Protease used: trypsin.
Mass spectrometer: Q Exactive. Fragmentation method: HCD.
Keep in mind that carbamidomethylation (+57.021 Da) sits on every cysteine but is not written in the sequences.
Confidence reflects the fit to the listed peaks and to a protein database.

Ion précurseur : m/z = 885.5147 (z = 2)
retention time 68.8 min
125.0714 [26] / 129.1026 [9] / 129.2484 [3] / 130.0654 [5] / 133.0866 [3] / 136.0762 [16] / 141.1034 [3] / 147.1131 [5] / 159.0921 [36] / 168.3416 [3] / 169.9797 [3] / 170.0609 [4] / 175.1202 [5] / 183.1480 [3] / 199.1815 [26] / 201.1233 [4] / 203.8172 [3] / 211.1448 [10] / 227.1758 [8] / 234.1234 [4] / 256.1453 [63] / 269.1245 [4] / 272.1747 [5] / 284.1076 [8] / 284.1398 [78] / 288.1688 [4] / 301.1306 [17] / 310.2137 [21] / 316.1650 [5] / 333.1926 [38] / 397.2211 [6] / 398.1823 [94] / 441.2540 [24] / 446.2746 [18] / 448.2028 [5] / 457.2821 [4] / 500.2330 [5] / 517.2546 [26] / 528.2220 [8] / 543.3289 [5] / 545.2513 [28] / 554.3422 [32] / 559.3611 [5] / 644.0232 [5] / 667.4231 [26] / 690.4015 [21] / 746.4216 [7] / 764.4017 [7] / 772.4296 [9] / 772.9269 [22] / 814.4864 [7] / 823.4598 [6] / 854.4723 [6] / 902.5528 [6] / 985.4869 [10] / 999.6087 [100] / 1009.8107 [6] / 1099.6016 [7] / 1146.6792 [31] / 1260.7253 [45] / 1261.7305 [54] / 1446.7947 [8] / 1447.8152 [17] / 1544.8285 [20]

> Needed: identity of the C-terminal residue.
The residue is lysine (K).

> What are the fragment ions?
147.1131  y(1) +K
333.1926  y(2) +W
446.2746  y(3) +I
559.3611  y(4) +L
690.4015  y(5) +M
902.5528  y(7) +LV
999.6087  y(8) +P
1146.6792  y(9) +F
1260.7253  y(10) +N
1446.7947  y(11) +W
772.4296  y(12)++ +P
227.1758  b(2) +II
129.1026  y(1)-H2O
316.1650  y(2)-NH3
199.1815  a(2)
310.2137  internal PLV
397.2211  internal IPW
398.1823  internal PWN
441.2540  internal PLVM
457.2821  internal FPLV
545.2513  internal PWNF
554.3422  internal PLVML
667.4231  internal PLVMLI
159.0921  W immonium
1261.7305  y(10) isotope

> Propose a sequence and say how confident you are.
IIPWNFPLVMLIWK (0.99)

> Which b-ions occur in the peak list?
b2.

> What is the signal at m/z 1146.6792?
The identity of the m/z 1146.6792 peak is y(9): the last 9 residues (FPLVMLIWK), charge 1+.

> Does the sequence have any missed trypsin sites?
No site was missed.

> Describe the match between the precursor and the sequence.
Since the calculated m/z is 885.5124, the error works out to +2.6 ppm.